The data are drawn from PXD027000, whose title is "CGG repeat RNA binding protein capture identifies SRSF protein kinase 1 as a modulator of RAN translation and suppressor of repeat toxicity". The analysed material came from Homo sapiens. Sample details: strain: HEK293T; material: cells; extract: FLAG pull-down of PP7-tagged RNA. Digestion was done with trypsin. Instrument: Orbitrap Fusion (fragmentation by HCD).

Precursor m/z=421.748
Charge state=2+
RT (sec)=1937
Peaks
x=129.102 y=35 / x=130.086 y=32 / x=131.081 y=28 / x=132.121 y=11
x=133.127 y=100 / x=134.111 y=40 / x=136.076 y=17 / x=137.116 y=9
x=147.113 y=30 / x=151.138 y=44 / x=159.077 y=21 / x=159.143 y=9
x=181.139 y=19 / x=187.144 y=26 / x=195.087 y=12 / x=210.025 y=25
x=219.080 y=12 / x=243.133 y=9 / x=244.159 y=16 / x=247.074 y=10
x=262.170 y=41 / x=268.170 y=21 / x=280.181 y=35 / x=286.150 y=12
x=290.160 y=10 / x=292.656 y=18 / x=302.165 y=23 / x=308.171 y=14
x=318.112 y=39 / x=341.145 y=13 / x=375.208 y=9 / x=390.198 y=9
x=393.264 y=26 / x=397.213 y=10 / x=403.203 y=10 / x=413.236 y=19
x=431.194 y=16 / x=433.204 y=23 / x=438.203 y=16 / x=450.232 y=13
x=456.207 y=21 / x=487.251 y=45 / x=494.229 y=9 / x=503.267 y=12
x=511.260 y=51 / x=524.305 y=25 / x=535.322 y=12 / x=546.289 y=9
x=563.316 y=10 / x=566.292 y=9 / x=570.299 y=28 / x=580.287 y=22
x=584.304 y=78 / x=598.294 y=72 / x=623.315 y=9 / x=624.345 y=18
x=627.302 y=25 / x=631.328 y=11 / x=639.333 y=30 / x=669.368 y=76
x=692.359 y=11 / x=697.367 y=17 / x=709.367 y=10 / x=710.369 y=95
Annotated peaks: 133.127: y1-H2O+ | 134.111: y1-NH3+ | 151.138: y1+ | 262.170: y2-H2O+ | 280.181: y2+ | 302.165: b3-NH3+ | 318.112: internal ADM | 393.264: y3+ | 413.236: parent-NH3++ | 431.194: internal ADML | 433.204: b4-NH3+ | 450.232: b4+ | 524.305: y4+ | 535.322: a5+ | 546.289: b5-NH3+ | 563.316: b5+ | 639.333: y5+ | 692.359: b6+ | 710.369: y6+
Top hit: K[+4.0251]ADMLEK[+4.0251] (confidence 0.99)
Backbone bonds with an ion: 6 of 6; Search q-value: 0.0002; Protein's organism: Homo sapiens